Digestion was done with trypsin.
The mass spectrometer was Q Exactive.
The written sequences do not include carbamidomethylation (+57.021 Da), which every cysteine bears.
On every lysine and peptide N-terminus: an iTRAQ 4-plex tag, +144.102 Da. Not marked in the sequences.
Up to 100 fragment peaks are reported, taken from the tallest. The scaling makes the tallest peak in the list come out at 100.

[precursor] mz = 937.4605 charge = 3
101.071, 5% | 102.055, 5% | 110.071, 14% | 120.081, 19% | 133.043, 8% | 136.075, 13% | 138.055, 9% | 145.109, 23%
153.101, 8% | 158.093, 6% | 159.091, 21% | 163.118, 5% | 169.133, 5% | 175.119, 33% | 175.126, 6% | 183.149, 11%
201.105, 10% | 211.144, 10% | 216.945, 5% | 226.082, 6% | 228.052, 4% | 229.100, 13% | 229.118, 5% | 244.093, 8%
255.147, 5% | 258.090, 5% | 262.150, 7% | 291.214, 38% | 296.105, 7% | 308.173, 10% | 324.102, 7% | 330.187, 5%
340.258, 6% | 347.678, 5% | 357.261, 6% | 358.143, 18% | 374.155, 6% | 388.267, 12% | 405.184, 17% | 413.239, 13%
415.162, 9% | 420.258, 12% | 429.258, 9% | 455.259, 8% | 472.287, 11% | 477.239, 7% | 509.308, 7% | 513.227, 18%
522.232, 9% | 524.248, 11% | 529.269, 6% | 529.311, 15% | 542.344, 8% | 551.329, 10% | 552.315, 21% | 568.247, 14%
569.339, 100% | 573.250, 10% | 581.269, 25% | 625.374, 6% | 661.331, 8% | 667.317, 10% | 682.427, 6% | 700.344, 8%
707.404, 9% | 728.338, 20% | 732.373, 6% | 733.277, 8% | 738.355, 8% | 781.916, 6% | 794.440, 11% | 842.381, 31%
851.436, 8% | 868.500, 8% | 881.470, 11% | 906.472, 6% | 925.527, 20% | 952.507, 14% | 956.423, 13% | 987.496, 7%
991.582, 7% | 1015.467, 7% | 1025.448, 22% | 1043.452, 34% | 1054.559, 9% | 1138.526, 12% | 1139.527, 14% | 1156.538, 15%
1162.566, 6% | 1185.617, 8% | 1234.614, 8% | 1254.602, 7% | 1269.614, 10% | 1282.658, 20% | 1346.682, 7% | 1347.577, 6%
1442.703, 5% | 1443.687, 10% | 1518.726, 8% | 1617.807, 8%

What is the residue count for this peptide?
Its length is 23 residues.

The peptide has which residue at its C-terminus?
R = arginine.

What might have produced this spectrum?
YSEGFNNSLIVCPMEGWIPPLSR, probability 99%

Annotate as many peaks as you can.
y1 (175.119) | y2 (262.150) | y4 (472.287) | y5 (569.339) | y6 (682.427) | y7 (868.500) | y8 (925.527) | y9 (1054.559) | y10 (1185.617) | y11 (1282.658) | y12 (1442.703) | b1 (308.173) | b3 (524.248) | b4 (581.269) | b5 (728.338) | b6 (842.381) | b7 (956.423) | b8 (1043.452) | b9 (1156.538) | b10 (1269.614) | y1-NH3 (158.093) | y4-NH3 (455.259) | y5-H2O (551.329) | y5-NH3 (552.315) | b8-H2O (1025.448) | b9-H2O (1138.526) | b9-NH3 (1139.527) | a5 (700.344) | a8 (1015.467) | int. IP-CO (183.149) | int. PM-CO (201.105) | int. IP (211.144) | int. PM (229.100) | int. CP (258.090) | int. PME (358.143) | int. PMEG (415.162) | imm. E (102.055) | imm. F (120.081) | imm. C(cam) (133.043) | imm. Y (136.075) | imm. W (159.091) | intact tag (145.109)

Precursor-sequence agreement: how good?
Theoretical m/z = 937.4636, thus error = -3.3 ppm.